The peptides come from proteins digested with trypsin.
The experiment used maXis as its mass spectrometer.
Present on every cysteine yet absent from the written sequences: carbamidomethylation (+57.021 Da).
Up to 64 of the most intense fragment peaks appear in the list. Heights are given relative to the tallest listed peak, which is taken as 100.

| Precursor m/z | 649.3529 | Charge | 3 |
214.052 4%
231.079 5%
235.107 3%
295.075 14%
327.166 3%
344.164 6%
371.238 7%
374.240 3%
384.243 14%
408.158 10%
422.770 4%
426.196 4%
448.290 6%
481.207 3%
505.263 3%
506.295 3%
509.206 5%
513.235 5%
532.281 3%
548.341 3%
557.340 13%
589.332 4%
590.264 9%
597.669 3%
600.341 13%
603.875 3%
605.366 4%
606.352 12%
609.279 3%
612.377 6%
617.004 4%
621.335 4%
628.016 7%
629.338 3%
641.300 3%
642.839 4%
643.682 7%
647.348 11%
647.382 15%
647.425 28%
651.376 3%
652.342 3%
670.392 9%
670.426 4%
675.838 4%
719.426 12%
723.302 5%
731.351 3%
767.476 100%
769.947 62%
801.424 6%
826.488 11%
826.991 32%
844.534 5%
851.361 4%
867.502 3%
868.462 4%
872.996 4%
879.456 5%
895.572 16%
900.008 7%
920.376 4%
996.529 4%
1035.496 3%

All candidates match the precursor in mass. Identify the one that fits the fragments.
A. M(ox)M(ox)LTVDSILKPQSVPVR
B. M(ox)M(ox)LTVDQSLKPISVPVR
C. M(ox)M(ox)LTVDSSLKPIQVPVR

(B)

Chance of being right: 99%
Peak assignments:
- y7, 767.476
- y14++, 769.947
- y8, 895.572
- b2, 295.075
- y7++, 384.243
- y5, 557.340
- y16+++, 600.341
- y13++, 719.426
- y15++, 826.488
- b3, 408.158
- b5-H2O, 590.264
- y3, 371.238
- y16++, 900.008
- prec-CH4SO+++, 628.016
- prec-NH3+++, 643.682
- y11++, 612.377
- b3-CH4SO, 344.164
- y8++, 448.290
- b2-CH4SO, 231.079
- b4, 509.206
- b6, 723.302
- y6, 670.426
- b8-H2O, 920.376
- b7, 851.361
- y10++, 548.341